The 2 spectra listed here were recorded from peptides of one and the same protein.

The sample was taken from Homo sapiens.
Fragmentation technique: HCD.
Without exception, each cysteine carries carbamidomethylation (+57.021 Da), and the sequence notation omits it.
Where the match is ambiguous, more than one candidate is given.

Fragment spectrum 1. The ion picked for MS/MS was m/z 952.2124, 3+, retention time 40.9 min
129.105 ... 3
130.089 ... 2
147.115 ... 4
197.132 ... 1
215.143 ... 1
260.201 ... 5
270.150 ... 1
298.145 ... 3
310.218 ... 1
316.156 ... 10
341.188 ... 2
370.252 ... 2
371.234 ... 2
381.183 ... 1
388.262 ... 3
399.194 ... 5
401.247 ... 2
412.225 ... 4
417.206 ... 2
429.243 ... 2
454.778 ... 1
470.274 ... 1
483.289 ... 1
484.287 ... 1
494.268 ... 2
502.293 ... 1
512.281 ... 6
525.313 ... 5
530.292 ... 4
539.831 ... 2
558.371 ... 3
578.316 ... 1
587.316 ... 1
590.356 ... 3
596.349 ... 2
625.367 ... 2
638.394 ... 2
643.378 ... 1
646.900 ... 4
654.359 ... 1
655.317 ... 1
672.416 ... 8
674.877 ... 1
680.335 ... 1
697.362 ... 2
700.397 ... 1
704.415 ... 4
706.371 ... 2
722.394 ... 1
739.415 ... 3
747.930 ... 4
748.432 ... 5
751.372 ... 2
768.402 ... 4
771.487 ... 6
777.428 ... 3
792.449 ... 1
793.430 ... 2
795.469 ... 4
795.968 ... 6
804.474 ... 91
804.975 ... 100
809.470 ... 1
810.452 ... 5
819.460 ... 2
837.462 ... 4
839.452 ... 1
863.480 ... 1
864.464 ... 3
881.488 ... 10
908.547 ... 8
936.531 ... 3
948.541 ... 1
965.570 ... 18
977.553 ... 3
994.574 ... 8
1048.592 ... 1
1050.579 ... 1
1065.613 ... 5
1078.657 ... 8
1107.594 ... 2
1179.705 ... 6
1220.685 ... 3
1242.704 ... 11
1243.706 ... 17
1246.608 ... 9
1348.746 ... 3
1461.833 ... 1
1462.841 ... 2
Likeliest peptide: SFSIIYPVVIKISDLTLGHVNGLQLK
Posterior probability: 0.85
Close rivals: SFSIIYVPVIKISDLTLGHVNGLQLK (prob. 0.10)
The peaks leave doubt about the order of one residue pair.
Ions assigned (first sequence): y15^2 13C = 804.975; y15^2 = 804.474; y9 = 965.570; int. ISD = 316.156; y6 = 672.416; y8 = 908.547; y10 = 1078.657; y15-NH3^2 = 795.968; y7 = 771.487; y11 = 1179.705; y2 = 260.201; y14^2 13C = 748.432; y14^2 = 747.930; y12^2 = 646.900; y15-H2O^2 = 795.469; y1 = 147.115; y13^2 = 704.415; y14-NH3^2 = 739.415; int. ISD-H2O = 298.145; y11^2 = 590.356; y3 = 388.262; y5 = 558.371; y1-H2O = 129.105; int. SDLT = 417.206; int. ISDL = 429.243; y1-NH3 = 130.089; y3-H2O = 370.252; y10^2 = 539.831; y3-NH3 = 371.234; int. LT = 215.143; y9-NH3 = 948.541; y9^2 = 483.289; int. PV = 197.132; y8^2 = 454.778

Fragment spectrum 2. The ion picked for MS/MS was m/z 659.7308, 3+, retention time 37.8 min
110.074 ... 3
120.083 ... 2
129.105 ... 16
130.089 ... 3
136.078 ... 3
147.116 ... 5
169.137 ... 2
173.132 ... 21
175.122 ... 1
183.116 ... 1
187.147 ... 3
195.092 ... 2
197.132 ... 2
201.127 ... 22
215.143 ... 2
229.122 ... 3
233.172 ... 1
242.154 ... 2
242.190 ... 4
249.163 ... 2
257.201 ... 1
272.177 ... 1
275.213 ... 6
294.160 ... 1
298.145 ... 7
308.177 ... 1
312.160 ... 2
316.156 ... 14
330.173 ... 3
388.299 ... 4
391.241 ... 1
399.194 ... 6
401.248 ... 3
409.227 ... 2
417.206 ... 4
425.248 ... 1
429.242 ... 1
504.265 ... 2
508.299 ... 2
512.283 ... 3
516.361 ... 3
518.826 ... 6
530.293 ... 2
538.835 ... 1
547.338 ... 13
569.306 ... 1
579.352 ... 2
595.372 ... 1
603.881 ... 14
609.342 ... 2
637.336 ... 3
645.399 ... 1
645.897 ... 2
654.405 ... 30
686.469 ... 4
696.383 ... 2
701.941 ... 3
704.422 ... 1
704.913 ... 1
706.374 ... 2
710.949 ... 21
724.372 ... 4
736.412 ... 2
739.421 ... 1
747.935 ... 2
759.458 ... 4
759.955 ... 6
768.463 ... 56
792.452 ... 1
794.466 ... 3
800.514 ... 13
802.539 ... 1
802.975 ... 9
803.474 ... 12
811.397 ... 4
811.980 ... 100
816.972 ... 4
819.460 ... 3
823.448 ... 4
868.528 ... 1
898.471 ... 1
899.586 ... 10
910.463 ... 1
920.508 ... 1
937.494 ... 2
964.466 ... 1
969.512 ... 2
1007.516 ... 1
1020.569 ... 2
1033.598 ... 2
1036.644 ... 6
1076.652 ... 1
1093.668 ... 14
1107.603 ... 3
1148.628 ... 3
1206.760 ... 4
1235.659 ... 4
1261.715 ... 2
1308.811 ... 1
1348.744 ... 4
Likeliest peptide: IKISDLTLGHVNGLQLKK
Posterior probability: 0.99
Ions assigned: y15^2 = 811.980; y14^2 = 768.463; y12^2 = 654.405; int. IS = 201.127; int. IS-CO = 173.132; y13^2 = 710.949; y1-H2O = 129.105; int. ISD = 316.156; y11^2 = 603.881; y10 = 1093.668; y7 = 800.514; y10^2 = 547.338; y15-NH3^2 = 803.474; y8 = 899.586; y15-H2O^2 = 802.975; int. ISD-H2O = 298.145; y9 = 1036.644; y2 = 275.213; y9^2 = 518.826; y14-NH3^2 = 759.955; y1 = 147.116; int. SDLT = 417.206; y3 = 388.299; y6 = 686.469; y14-H2O^2 = 759.458; b2 = 242.190; y11 = 1206.760; int. DLT = 330.173; Imm-H = 110.074; y13-H2O^2 = 701.941; y4 = 516.361; int. LT-CO = 187.147; y1-NH3 = 130.089; int. DL = 229.122; int. DLT-H2O = 312.160; y12-NH3^2 = 645.897; int. GH = 195.092; b3-H2O^2 = 169.137; int. LT-H2O = 197.132; y16^3 = 579.352; int. TLGH = 409.227; int. LQ = 242.154; int. LT = 215.143; y16^2 = 868.528; y12-H2O^2 = 645.399; y2-H2O = 257.201; int. IS-H2O = 183.116; int. LGH = 308.177; int. ISDL = 429.242; int. GHV = 294.160; y11-NH3^2 = 595.372

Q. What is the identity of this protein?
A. Corticotropin-releasing factor-binding protein (CRHBP, P24387).

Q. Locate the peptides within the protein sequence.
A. SFSIIYPVVIKISDLTLGHVNGLQLK (206-231), IKISDLTLGHVNGLQLKK (215-232).

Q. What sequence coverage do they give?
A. They cover 27 of 322 residues (8%).